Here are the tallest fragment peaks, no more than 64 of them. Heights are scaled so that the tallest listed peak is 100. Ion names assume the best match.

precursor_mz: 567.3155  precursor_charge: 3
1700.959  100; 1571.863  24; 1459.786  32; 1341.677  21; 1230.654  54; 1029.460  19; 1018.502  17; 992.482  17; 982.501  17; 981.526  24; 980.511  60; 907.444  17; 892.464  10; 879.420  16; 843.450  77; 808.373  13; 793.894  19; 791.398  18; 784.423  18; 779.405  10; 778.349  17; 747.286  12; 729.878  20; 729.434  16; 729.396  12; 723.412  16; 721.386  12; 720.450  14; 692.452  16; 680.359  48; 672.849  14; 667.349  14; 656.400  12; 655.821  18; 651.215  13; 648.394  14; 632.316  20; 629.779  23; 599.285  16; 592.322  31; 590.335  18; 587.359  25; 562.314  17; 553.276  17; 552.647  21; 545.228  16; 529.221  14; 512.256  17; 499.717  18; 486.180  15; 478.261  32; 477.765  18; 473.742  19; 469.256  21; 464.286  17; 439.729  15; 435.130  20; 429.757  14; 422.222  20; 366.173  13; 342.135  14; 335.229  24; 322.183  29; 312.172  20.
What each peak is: y2 +FR = 322.183 | y3 +F = 469.256 | y5 +FI = 729.396 | y6 +N = 843.450 | y6(2+) = 422.222 | y7 +H = 980.511 | y9 +HL = 1230.654 | y10(2+) +E = 680.359 | y11(2+) +V = 729.878 | y12 +L = 1571.863 | b6 = 720.450 | y10-H2O = 1341.677 | y11-NH3(2+) = 721.386 | b5-NH3 = 590.335 | b8-NH3(2+) = 477.765
Best candidate: KLVEHLHNFIFFR
P(correct): 0.99
Mods: none | Monoisotopic mass: 1698.9358 Da | Precursor error: -6.6 ppm | Bonds covered: 9 of 12 | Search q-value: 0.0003 | Protein's organism: Mus musculus | Residues the ladder does not order: H5-L6, F9-I10, F12-R13

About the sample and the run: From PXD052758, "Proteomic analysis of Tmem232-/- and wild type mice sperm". Sample: Mus musculus. Proteins were digested with trypsin. MS used: timsTOF Pro. Processing: isotope clusters collapsed and converted to charge 1; other peaks left as measured.